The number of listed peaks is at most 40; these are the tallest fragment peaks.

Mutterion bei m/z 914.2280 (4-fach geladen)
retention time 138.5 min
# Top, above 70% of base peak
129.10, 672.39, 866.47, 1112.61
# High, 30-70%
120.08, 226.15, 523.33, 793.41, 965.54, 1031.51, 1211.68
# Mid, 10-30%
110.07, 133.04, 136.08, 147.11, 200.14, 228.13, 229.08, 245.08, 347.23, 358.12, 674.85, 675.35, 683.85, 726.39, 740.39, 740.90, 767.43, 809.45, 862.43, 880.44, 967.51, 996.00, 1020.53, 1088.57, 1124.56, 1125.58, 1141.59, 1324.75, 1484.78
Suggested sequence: (ac)-ADEPKPISPFKNLLAGGFGGMC(cam)LVFVGHPLDTVK (0.99)
Mods: acetylation on the N-terminus and carbamidomethylation on C22 | Formula: C168H261N41O46S2 | Theoretical neutral mass: 3652.8786 Da | Intensity explained: 87% | Bond coverage: 19 of 33 | From protein: Mitochondrial carnitine/acylcarnitine carrier protein (Slc25a20, Q9Z2Z6) | Position in protein: 2-35 | Taxon: Mus musculus | Observed mass: 3652.883 Da
Ion assignments: [(110.07, "Imm-H"), (120.08, "Imm-F"), (129.10, "y1-H2O"), (133.04, "Imm-C(cam)"), (147.11, "y1"), (200.14, "internal NL-CO"), (226.15, "internal PK"), (228.13, "internal NL"), (229.08, "b2"), (245.08, "internal DE"), (347.23, "y3"), (358.12, "b3"), (523.33, "internal PKPIS"), (672.39, "y6"), (674.85, "b12-H2O²⁺"), (675.35, "b12-NH3²⁺"), (683.85, "b12²⁺"), (740.39, "b13²⁺"), (793.41, "b7"), (809.45, "y7"), (862.43, "b8-H2O"), (866.47, "y8"), (880.44, "b8"), (965.54, "y9"), (996.00, "y19²⁺"), (1031.51, "y20²⁺"), (1112.61, "y10"), (1124.56, "b10"), (1211.68, "y11"), (1324.75, "y12"), (1484.78, "y13")]

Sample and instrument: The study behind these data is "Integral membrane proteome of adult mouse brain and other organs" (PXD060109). The sample was sourced from Mus musculus. The sample: genotype: wild type; material: kidney; extract: integral membrane fraction (carbonate-extracted); time: adult. Digestion enzyme: trypsin.